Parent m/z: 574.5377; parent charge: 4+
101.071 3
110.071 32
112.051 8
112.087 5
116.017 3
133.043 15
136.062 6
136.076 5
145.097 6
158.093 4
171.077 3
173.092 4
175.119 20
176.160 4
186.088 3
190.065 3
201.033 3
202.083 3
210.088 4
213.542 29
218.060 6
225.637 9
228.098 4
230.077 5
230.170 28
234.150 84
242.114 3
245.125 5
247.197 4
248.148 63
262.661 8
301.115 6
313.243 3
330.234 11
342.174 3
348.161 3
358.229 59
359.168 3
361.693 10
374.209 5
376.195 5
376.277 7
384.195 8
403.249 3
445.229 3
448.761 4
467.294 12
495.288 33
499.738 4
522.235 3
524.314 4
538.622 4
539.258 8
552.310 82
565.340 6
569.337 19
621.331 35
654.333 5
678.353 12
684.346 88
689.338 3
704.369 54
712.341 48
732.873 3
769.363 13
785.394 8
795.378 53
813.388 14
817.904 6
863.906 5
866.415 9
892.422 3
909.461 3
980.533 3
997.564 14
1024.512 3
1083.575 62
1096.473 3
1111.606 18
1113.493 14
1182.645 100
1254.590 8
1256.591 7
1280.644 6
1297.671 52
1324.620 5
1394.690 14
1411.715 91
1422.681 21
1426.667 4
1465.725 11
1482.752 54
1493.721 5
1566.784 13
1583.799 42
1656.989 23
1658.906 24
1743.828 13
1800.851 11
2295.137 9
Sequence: (tmt)-QHGC(cam)TANDANTK(tmt)YNSR
Assignment confidence: almost certain, 99%
Modified residues: a TMT 6/10/11-plex tag on the N-terminus, carbamidomethylation on C4 and a TMT 6/10/11-plex tag on K12
Elemental formula: C88[13C]8H153N29[15N]2O32S
Monoisotopic mass: 2294.1228 Da
Bond coverage: 14 of 15
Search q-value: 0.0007
Protein: ADP-ribosylation factor GTPase-activating protein 2 (ARFGAP2, Q8N6H7)
Protein positions: 94-109
Protein's organism: Homo sapiens
Measured neutral mass: 2294.122 Da
Ion assignments: 175.12 [y1+], 376.20 [y3+], 539.26 [y4+], 448.76 [y5++], 997.56 [y6+], 1111.61 [y7+], 1182.65 [y8+], 1297.67 [y9+], 1411.72 [y10+], 1482.75 [y11+], 1583.80 [y12+], 1743.83 [y13+], 1800.85 [y14+], 358.23 [b1+], 495.29 [b2+], 248.15 [b2++], 552.31 [b3+], 712.34 [b4+], 813.39 [b5+], 499.74 [b7++], 1113.49 [b8+], 158.09 [y1-NH3+], 245.13 [y2-NH3+], 359.17 [y3-NH3+], 522.24 [y4-NH3+], 980.53 [y6-NH3+], 1280.64 [y9-NH3+], 1394.69 [y10-NH3+], 1465.73 [y11-NH3+], 732.87 [y11-H2O++], 1566.78 [y12-NH3+], 863.91 [y13-NH3++], 892.42 [y14-NH3++], 348.16 [b4-NH3++], 795.38 [b5-H2O+], 866.42 [b6-H2O+], 1096.47 [b8-NH3+], 330.23 [a1+], 467.29 [a2+], 524.31 [a3+], 684.35 [a4+], 785.39 [a5+], 2295.14 [p+], 145.10 [TA-CO internal], 173.09 [TA internal], 186.09 [AN internal], 190.07 [GC(cam)-CO internal], 202.08 [NS internal], 218.06 [GC(cam) internal], 230.08 [ND internal], 301.12 [AND internal], 101.07 [immonium Q], 110.07 [immonium H], 112.09 [immonium R-NH3], 133.04 [immonium C(cam)], 136.08 [immonium Y], 230.17 [whole tag]

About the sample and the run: Taxon: Homo sapiens. Sample conditions: material: esophageal biopsy; multiplexed: Barrett's esophagus, paired adjacent normal and non-Barrett's control biopsies. Cleavage enzyme: trypsin. The experiment used Q Exactive HF-X as its mass spectrometer. Note that fragments of known charge are reported as if singly charged.